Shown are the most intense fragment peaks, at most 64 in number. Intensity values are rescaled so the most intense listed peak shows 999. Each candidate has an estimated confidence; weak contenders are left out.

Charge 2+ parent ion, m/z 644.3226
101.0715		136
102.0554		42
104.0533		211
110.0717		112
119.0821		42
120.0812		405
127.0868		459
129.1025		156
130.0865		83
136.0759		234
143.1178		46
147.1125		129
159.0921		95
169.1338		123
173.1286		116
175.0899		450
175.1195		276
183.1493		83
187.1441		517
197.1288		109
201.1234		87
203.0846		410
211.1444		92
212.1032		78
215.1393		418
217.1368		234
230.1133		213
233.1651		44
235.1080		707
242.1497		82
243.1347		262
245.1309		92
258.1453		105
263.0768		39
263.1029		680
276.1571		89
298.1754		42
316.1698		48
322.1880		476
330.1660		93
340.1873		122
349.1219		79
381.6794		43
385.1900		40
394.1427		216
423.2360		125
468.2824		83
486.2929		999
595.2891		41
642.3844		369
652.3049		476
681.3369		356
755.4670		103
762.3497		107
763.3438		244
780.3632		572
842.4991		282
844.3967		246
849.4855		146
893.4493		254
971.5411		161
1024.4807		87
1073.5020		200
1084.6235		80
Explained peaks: 101.0715 -> imm Q; 120.0812 -> imm F; 136.0759 -> imm Y; 175.1195 -> y1; 187.1441 -> a2; 197.1288 -> b2-H2O; 215.1393 -> b2; 298.1754 -> b3-H2O; 322.1880 -> y2; 681.3369 -> y5; 844.3967 -> y6; 1073.5020 -> y8
Candidates, best first:
1. TLTQYPFDFR | almost certain, 99%
Chemical formula: C61H86N14O17
Intensity explained: 25%
Order not fixed by the main ion series: T1-L2, T3-Q4, P6-D8

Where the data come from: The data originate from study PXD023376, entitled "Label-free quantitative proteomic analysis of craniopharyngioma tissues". Origin (species): Homo sapiens. Conditions of this sample: material: tumor tissue; clinical group: adamantinomatous craniopharyngioma. Digestion: trypsin. Spectra were recorded on Q Exactive Plus using HCD fragmentation.